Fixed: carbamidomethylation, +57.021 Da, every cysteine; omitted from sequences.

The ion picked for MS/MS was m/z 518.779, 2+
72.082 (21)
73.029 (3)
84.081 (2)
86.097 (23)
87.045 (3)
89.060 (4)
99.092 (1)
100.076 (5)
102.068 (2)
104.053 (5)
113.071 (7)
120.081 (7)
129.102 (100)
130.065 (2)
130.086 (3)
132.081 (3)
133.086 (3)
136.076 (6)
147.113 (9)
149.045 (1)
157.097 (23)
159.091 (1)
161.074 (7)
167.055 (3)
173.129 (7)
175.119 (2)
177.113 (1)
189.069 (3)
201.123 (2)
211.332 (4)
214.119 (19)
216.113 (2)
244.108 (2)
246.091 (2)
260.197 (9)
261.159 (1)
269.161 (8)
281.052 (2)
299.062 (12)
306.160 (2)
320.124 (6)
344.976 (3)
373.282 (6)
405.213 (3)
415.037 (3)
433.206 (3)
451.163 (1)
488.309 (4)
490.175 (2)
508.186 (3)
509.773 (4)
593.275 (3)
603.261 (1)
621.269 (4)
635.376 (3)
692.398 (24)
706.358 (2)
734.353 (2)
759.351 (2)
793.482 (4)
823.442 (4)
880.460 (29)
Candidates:
* GVGMGFDILK (0.99)
Molecular formula: C47H77N11O13S | Matched intensity: 72% | Bond coverage: 8 of 9 | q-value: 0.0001 | Protein match: Slr6051 protein (slr6051, Q6YRV3) | Location: 103-112 | Taxon: Synechocystis sp. | Precursor neutral mass: 1035.543 Da | Order not fixed by the main ion series: G1-V2
Peak assignments:
  72.082 imm. V
  84.081 imm. K-NH3
  86.097 imm. L/I
  104.053 imm. M
  120.081 imm. F
  129.102 a2
  130.086 y1-NH3
  147.113 y1
  157.097 b2
  161.074 int(GM-CO)
  189.069 int(GM)
  214.119 b3
  246.091 int(GMG)
  260.197 y2
  320.124 int(GFD)
  373.282 y3
  433.206 int(GFDI)
  451.163 int(MGFD)
  488.309 y4
  509.773 precursor-H2O 2+
  635.376 y5
  692.398 y6
  759.351 b8-H2O
  823.442 y7
  880.460 y8

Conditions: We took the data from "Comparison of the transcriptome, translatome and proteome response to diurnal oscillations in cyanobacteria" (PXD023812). Derived from Synechocystis sp. PCC 6803 substr. GT-I. Sample conditions: strain: PCC 6803 substrain GT-I; material: cells; medium: BG-11; setting: turbidostat photobioreactor, artificial day-night light regime, 7% CO2. The proteins underwent trypsin digestion. Spectra were recorded on Q Exactive HF using HCD fragmentation.